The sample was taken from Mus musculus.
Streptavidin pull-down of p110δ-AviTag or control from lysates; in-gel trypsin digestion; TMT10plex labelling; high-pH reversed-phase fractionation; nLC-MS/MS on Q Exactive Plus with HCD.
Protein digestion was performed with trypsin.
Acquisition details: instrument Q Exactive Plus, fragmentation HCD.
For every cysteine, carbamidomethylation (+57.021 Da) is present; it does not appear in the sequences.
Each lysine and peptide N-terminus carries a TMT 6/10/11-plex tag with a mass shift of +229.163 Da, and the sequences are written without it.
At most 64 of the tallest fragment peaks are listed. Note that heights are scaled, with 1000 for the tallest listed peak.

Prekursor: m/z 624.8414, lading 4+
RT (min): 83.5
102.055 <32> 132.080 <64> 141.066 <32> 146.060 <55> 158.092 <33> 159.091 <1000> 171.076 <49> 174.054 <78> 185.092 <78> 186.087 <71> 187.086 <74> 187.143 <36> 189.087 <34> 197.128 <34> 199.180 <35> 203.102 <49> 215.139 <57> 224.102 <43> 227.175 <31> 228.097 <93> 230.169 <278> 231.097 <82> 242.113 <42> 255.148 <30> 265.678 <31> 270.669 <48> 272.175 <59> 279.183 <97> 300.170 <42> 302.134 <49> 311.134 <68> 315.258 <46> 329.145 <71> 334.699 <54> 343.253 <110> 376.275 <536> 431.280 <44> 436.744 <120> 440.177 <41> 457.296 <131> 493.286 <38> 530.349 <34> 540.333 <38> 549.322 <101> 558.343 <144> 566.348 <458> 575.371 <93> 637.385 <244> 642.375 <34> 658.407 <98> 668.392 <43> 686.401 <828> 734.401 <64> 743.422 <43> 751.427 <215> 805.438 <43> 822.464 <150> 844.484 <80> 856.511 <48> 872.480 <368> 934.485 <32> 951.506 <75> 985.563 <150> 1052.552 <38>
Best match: INTQWLLTSGTTEANAW(kyn)K, high
Modifications: oxidation to kynurenine on W17; Elemental formula: C106[13C]8H180N26[15N]2O34; Monoisotopic mass: 2495.3426 Da; Mass error: -2.4 ppm; Backbone bonds with an ion: 13 of 17; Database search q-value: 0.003; From protein: Streptavidin (P22629); Neutral mass: 2495.336 Da
Interpreted peaks:
mz,ion
159.091,imm. W
686.401,b4
376.275,y1
566.348,y2
872.480,b5
230.169,cleaved tag
637.385,y3
751.427,y4
822.464,y5
985.563,b6
558.343,b3
457.296,b2
343.253,b1
549.322,y2-NH3
658.407,a4
231.097,internal-TE
844.484,a5
185.092,internal-TT-H2O
951.506,y6
186.087,internal-AN
734.401,y4-NH3
272.175,internal-WL-CO
215.139,internal-LT
302.134,internal-TEA
171.076,internal-TS-H2O
203.102,internal-TT
315.258,a1
805.438,y5-NH3
668.392,b4-H2O
300.170,internal-WL
1052.552,y7
540.333,b3-H2O
187.143,internal-LT-CO
199.180,internal-LL-CO
530.349,a3
189.087,internal-TS
197.128,internal-LT-H2O
158.092,internal-AN-CO
102.055,imm. E
934.485,y6-NH3
227.175,internal-LL